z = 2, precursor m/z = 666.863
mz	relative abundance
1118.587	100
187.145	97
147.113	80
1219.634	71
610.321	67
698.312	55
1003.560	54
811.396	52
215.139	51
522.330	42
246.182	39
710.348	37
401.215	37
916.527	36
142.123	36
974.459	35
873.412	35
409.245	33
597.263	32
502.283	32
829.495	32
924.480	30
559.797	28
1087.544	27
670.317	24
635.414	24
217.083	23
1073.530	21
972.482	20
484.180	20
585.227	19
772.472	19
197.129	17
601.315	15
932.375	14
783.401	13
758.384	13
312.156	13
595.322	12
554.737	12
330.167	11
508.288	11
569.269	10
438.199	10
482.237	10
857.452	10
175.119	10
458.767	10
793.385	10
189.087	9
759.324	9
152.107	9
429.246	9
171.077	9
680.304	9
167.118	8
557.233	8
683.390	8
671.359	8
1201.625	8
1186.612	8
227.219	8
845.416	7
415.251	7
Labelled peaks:
- y1, 147.113
- a2, 187.145
- int TD-CO, 189.087
- b2-H2O, 197.129
- b2, 215.139
- int TD, 217.083
- y2, 246.182
- b3-H2O, 312.156
- b3, 330.167
- y3, 409.245
- y7++, 415.251
- y8++, 458.767
- y9++, 502.283
- y4, 522.330
- y10++, 559.797
- y11-H2O++, 601.315
- y11++, 610.321
- y5, 635.414
- a7, 670.317
- b7-H2O, 680.304
- b7, 698.312
- y6, 772.472
- a8, 783.401
- b8-H2O, 793.385
- b8, 811.396
- y7, 829.495
- y8, 916.527
- b9, 924.480
- y9, 1003.560
- b10, 1087.544
- y10, 1118.587
- b11, 1186.612
- y11-H2O, 1201.625
- y11, 1219.634
Ranking:
  ITDSSGHILYVK, probability 0.99
Calculated mass: 1331.7085 Da
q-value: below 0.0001
From protein: Tmed10 protein (tmed10, Q6NWI7)
Location: 63-74
Species: Danio rerio
Precursor neutral mass: 1331.711 Da

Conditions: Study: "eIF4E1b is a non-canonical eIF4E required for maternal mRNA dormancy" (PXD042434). Species sampled: Danio rerio. The study asks how the germline-specific cap-binding protein eIF4E1b stores and represses maternal mRNAs in zebrafish. Interaction partners were identified by anti-GFP immunoprecipitation with mass spectrometry from oocytes and embryos expressing GFP-tagged eIF4E1b or eIF4E1c, with wild-type lysates as bead controls. TMT proteomics of embryo stages and proteomics of mutant gonads were also performed. Protease: trypsin. Fragmented by HCD.